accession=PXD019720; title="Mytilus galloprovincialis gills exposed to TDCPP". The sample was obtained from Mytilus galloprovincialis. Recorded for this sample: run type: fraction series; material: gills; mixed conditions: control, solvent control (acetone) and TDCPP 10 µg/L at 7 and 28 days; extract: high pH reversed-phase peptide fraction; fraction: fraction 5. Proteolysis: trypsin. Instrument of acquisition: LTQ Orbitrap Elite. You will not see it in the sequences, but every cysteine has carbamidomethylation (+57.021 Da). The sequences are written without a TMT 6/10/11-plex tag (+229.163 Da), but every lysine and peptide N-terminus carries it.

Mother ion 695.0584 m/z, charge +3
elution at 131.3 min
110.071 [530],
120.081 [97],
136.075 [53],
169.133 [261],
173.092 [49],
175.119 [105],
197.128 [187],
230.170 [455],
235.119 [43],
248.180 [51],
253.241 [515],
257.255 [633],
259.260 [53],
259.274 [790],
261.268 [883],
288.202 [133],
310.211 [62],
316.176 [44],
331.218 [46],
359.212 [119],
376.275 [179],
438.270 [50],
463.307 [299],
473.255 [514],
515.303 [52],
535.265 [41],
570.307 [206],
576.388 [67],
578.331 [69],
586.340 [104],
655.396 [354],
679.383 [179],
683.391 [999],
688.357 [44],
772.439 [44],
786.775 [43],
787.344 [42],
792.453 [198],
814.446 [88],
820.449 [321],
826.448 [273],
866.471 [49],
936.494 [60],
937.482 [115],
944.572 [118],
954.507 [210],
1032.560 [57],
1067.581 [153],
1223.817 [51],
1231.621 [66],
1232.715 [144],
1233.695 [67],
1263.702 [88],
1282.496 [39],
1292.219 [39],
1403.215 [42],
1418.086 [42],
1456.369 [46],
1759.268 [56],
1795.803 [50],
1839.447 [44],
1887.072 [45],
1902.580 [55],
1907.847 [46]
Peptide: ENPLHPVLQFTDSK, 0.99
Modified residues: only the fixed ones
Formula: C89[13C]8H153N21[15N]2O27
Matched intensity: 54%
Bonds covered: 11 of 13
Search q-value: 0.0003
Measured neutral mass: 2082.153 Da
Residues whose order the peaks leave open: P6-L8
Identified fragments: 376.275 = y1 +K, 463.307 = y2 +S, 578.331 = y3 +D, 679.383 = y4 +T, 826.448 = y5 +F, 954.507 = y6 +Q, 1263.702 = y9 +PVL, 359.212 = b1 +E, 473.255 = b2 +N, 570.307 = b3 +P, 683.391 = b4 +L, 820.449 = b5 +H, 936.494 = y6-18, 937.482 = y6-17, 331.218 = a1, 655.396 = a4, 792.453 = a5, 169.133 = internal PV-28, 197.128 = internal PV, 235.119 = internal HP, 310.211 = internal PVL, 438.270 = internal PVLQ, 110.071 = immonium H, 120.081 = immonium F, 230.170 = cleaved tag